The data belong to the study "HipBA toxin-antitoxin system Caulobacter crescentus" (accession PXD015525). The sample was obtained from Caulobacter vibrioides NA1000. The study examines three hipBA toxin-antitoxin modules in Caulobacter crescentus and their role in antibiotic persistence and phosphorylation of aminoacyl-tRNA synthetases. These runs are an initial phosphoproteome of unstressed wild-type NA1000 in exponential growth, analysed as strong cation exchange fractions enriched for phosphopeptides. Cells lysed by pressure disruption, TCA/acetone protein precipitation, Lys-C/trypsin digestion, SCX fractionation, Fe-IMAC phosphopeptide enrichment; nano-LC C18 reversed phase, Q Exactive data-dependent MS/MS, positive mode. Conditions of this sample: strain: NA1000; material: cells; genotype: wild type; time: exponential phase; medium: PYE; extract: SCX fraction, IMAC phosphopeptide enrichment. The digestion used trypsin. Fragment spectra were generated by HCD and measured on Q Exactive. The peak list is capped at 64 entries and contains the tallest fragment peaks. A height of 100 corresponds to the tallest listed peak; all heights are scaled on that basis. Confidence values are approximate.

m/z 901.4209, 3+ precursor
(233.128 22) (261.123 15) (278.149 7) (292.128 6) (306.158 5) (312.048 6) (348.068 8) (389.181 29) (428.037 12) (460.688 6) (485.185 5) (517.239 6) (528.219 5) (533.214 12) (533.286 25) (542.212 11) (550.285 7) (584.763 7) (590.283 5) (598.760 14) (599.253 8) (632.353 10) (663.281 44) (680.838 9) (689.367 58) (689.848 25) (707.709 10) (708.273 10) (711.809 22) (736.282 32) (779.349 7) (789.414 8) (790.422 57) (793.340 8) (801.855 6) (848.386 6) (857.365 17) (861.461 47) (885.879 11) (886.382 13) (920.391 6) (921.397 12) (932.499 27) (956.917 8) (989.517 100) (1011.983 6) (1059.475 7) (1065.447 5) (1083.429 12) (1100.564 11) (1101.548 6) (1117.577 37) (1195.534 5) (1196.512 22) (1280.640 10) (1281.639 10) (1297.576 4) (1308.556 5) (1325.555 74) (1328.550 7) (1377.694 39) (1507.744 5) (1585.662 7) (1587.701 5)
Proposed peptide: MESHNHPSYIEPYQGAATGVGGIMR
How sure: 99%
Modified residues: none
Calculated mass: 2701.2377 Da
Error: +1.2 ppm
Intensity explained: 75%
Bond coverage: 15 of 24
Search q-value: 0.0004
Protein match: Phosphoribosylformylglycinamidine synthase subunit PurL (purL, Q9A5F0)
Residues: 95-119
Taxon: Caulobacter vibrioides
Observed mass: 2701.241 Da
Labelled peaks:
(233.128 22)[PY-CO internal] (261.123 15)[PY internal] (278.149 7)[unknown] (292.128 6)[YQ internal] (306.158 5)[y2+] (312.048 6)[unknown] (348.068 8)[unknown] (389.181 29)[PYQ internal] (428.037 12)[unknown] (460.688 6)[b8++] (485.185 5)[b4+] (517.239 6)[PYQGA internal] (528.219 5)[unknown] (533.214 12)[b9-H2O++] (533.286 25)[y5+] (542.212 11)[unknown] (550.285 7)[y12-H2O++] (584.763 7)[unknown] (590.283 5)[PSYIE internal] (598.760 14)[b10++] (599.253 8)[unknown] (632.353 10)[y6+] (663.281 44)[b11++] (680.838 9)[y14-NH3++] (689.367 58)[unknown] (689.848 25)[unknown] (707.709 10)[unknown] (708.273 10)[unknown] (711.809 22)[b12++] (736.282 32)[b6+] (779.349 7)[unknown] (789.414 8)[unknown] (790.422 57)[y8+] (793.340 8)[b13++] (801.855 6)[unknown] (848.386 6)[unknown] (857.365 17)[b14++] (861.461 47)[y9+] (885.879 11)[b15++] (886.382 13)[b15++ M+1] (920.391 6)[unknown] (921.397 12)[b16++] (932.499 27)[y10+] (956.917 8)[b17++] (989.517 100)[y11+] (1011.983 6)[unknown] (1059.475 7)[unknown] (1065.447 5)[unknown] (1083.429 12)[b9+] (1100.564 11)[unknown] (1101.548 6)[unknown] (1117.577 37)[y12+] (1195.534 5)[unknown] (1196.512 22)[b10+] (1280.640 10)[y13+] (1281.639 10)[y13+ M+1] (1297.576 4)[unknown] (1308.556 5)[unknown] (1325.555 74)[b11+] (1328.550 7)[unknown] (1377.694 39)[y14+] (1507.744 5)[unknown] (1585.662 7)[b13+] (1587.701 5)[unknown]